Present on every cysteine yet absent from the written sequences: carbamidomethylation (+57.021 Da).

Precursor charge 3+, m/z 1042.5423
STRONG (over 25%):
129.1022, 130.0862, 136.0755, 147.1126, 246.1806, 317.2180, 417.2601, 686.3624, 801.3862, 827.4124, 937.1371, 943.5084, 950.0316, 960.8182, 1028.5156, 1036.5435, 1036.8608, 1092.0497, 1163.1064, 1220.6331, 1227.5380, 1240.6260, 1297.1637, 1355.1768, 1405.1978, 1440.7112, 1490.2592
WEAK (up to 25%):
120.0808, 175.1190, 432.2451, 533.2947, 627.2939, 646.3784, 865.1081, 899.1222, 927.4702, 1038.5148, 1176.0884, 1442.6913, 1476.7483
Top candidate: FLRPGDDSSHDLMLLRLSEPAELTDAVK, 0.90
PTMs: none
Molecular formula: C136H221N37O45S
Calculated mass: 3124.5863 Da
Matched intensity: 79%
Source protein: Prostate-specific antigen (KLK3, P07288)
Species: Homo sapiens
Neutral mass: 3124.605 Da
Labelled peaks: {"1092.0497": "b19 2+", "147.1126": "y1", "686.3624": "b6", "1036.8608": "prec-NH3 3+", "1227.5380": "b11", "1240.6260": "b22 2+", "317.2180": "y3", "801.3862": "b7", "1440.7112": "b26 2+", "950.0316": "y17 2+", "1405.1978": "b25 2+", "1220.6331": "y22 2+", "943.5084": "y9", "129.1022": "y1-H2O", "246.1806": "y2", "1163.1064": "y21 2+", "1297.1637": "b23 2+", "1036.5435": "prec-H2O 3+", "417.2601": "b3", "1490.2592": "b27 2+", "130.0862": "y1-NH3", "1355.1768": "y25 2+", "120.0808": "imm F", "627.2939": "PAELTD internal", "646.3784": "y6", "432.2451": "y4", "1176.0884": "b21 2+", "533.2947": "y5", "927.4702": "b16 2+"}

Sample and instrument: Species sampled: Homo sapiens. Conditions of this sample: material: prostate tissue, FFPE radical prostatectomy; extract: whole cell protein extract, FASP digest; method: super-SILAC spike-in, SAX fractionation, Q Exactive. The protease used was trypsin. Fragmentation: HCD.